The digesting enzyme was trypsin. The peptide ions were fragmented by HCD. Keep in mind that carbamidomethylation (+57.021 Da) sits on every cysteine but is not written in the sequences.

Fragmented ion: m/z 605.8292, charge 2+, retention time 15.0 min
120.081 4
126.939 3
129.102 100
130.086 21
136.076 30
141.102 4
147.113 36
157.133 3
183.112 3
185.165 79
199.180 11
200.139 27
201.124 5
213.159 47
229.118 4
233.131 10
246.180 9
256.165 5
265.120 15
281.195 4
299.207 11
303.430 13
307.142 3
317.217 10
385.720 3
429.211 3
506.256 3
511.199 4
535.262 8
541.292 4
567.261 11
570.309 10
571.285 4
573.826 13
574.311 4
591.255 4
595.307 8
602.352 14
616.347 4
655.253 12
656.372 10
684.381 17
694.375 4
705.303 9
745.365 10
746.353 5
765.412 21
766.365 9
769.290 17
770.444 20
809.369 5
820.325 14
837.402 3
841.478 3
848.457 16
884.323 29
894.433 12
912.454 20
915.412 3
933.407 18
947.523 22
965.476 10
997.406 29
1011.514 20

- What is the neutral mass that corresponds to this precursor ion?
  Neutral mass: 1209.644 Da; formula: (m/z − 1.00728) × 2.

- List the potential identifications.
  1) AKVM[Oxidation]AVYDAVK - very strong

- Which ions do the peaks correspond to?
  129.102 y1-H2O | 130.086 y1-NH3 | 136.076 imm. Y | 147.113 y1 | 183.112 b2-NH3 | 200.139 b2 | 246.180 y2 | 281.195 b3-H2O | 299.207 b3 | 317.217 y3 | 429.211 b4-NH3 | 506.256 y9++ | 570.309 y10++ | 573.826 prec-CH4SO++ | 595.307 y5 | 616.347 b6 | 694.375 y6 | 765.412 y7 | 894.433 b8 | 912.454 y8 | 947.523 y9-CH4SO | 965.476 b9 | 1011.514 y9

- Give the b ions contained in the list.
  b2, b3, b6, b8 and b9.

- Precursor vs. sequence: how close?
  Calc. m/z 605.8286, error +0.9 ppm.

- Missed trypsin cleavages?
  Missed sites: 1, after K2.